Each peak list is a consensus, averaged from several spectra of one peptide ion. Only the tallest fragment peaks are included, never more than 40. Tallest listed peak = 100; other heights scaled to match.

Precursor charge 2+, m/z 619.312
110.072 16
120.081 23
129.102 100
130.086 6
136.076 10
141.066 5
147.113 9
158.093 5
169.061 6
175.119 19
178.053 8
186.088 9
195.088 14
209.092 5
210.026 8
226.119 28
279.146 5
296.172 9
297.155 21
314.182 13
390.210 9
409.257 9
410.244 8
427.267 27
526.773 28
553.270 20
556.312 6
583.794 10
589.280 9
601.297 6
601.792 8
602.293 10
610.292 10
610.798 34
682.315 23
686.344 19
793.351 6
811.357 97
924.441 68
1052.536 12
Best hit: ANKIEEYSQR
Match probability: 0.99
Modifications: none | Elemental formula: C52H84N16O19 | Calculated monoisotopic mass: 1236.6099 Da | Matched intensity: 61% | Cleavages seen: 8 of 9 | Stretches of unproven order: S8-Q9
Peak labels: 175.119 = y1, 390.210 = y3, 553.270 = y4, 682.315 = y5, 811.357 = y6, 924.441 = y7, 1052.536 = y8, 526.773 = y8++, 583.794 = y9++, 186.088 = b2, 314.182 = b3, 427.267 = b4, 556.312 = b5, 793.351 = y6-H2O, 169.061 = b2-NH3, 296.172 = b3-H2O, 297.155 = b3-NH3, 409.257 = b4-H2O, 410.244 = b4-NH3, 158.093 = a2, 610.798 = parent-NH3++, 136.076 = imm. Y

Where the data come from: Species sampled: Escherichia coli. For these spectra the fragmentation method was HCD.